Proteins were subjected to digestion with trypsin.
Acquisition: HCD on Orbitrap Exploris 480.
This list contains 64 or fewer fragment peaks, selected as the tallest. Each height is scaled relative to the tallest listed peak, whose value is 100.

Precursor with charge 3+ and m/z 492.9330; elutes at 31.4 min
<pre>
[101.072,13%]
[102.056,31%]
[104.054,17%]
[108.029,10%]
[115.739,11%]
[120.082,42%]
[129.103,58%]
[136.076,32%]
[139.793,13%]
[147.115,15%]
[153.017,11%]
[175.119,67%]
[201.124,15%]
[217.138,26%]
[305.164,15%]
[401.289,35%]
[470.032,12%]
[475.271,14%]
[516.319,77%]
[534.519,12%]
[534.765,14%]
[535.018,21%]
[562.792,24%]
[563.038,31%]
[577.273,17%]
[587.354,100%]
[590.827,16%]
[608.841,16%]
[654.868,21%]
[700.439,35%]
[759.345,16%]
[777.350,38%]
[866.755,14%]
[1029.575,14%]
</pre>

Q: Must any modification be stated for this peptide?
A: No modification to report.

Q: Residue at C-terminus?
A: Arginine (R).

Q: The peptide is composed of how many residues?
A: Its length is 13 residues.

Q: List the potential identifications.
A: SKTEMAELADLIR - 98%

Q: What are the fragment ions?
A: 587.35 y5, 516.32 y4, 175.12 y1, 777.35 b7, 401.29 y3, 700.44 y6, 102.06 Imm-E, 577.27 b5, 104.05 Imm-M, 759.35 b7-H2O

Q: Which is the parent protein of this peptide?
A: Putative pre-16S rRNA nuclease (DEACI_1496, A0A8S0WNZ8), residues 37 to 49.

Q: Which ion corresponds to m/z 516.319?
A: m/z 516.319: y4, the last 4 residues (DLIR), charge 1+.